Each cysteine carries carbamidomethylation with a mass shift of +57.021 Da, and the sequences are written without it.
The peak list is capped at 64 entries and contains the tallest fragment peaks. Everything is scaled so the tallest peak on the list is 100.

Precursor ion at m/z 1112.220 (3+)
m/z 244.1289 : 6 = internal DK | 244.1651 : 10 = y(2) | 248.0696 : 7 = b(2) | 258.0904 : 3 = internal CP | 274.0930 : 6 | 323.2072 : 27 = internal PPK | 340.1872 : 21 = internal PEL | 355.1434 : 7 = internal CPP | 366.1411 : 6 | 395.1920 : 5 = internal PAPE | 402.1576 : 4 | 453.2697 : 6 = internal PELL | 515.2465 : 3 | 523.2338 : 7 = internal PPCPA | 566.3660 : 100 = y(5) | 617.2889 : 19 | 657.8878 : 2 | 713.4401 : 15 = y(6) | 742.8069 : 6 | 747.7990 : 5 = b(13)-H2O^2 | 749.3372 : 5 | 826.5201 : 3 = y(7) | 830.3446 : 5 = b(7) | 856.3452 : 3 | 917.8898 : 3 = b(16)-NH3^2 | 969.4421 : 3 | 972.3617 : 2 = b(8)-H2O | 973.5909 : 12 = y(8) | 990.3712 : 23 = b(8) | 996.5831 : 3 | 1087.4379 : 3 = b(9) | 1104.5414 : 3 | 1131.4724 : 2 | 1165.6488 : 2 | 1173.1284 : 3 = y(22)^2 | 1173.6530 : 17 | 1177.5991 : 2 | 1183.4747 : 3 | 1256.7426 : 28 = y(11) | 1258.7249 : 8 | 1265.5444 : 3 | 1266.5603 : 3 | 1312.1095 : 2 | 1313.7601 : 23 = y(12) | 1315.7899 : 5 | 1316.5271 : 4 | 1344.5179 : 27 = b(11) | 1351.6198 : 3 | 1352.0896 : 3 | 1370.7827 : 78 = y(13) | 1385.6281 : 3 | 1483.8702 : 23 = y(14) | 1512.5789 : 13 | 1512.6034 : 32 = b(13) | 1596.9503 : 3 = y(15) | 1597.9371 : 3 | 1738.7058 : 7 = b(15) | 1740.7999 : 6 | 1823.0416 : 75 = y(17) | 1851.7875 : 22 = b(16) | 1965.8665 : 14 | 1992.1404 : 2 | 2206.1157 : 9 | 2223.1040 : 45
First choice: SCDKTHTCPPCPAPELLGGPSVFLFPPKPK
Confidence: very strong
Modifications: only the fixed ones
Formula: C150H232N38O42S3
Calculated monoisotopic mass: 3333.6348 Da
Share of listed intensity explained: 73%
Cleavages seen: 16 of 29
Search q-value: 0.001
Neutral mass: 3333.638 Da

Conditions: The sample was prepared from Homo sapiens. Conditions of this sample: material: cerebrospinal fluid. Enzyme used for proteolysis: trypsin. The spectra were recorded on Q Exactive. Fragments with a clear isotope pattern were recalculated as singly charged ions.